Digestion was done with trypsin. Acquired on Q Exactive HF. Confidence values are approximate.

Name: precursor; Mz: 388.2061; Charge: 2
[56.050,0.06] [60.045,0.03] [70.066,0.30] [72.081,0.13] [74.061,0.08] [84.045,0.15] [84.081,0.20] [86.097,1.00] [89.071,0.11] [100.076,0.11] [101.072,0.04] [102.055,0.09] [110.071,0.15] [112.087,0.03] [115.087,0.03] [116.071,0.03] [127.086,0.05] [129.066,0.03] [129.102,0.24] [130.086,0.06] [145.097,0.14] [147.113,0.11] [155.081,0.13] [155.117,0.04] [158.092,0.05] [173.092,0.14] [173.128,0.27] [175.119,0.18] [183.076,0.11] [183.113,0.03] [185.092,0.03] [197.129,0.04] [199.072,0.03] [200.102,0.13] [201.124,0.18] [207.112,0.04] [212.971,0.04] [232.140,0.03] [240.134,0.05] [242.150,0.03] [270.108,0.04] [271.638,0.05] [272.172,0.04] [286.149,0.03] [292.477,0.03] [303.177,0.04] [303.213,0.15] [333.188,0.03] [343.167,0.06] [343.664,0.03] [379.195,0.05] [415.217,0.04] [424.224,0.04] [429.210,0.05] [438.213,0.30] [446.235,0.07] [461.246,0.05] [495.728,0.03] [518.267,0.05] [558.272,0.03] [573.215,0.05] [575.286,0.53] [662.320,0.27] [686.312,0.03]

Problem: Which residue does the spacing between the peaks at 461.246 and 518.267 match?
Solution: The spacing of 57.021 matches glycine (G), whose residue mass is 57.021.

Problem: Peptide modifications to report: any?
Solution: No modification to report.

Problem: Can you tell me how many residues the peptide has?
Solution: 9 amino acid residues.

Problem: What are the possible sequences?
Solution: LSGGGAGTR
Match probability: 0.99

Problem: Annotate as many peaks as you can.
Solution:
60.05,imm. S
74.06,imm. T
86.10,imm. L/I
101.07,GA-CO internal
112.09,imm. R-NH3
129.07,GA internal
158.09,y1-NH3
173.13,a2
175.12,y1
183.11,b2-H2O
201.12,b2
240.13,b3-H2O
333.19,y3
461.25,y5
518.27,y6
575.29,y7
662.32,y8

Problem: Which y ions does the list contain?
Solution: y1, y3, y5, y6, y7 and y8.

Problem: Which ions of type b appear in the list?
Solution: b2.

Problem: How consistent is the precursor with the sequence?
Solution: The error is -1.0 ppm, given a calculated m/z of 388.2065.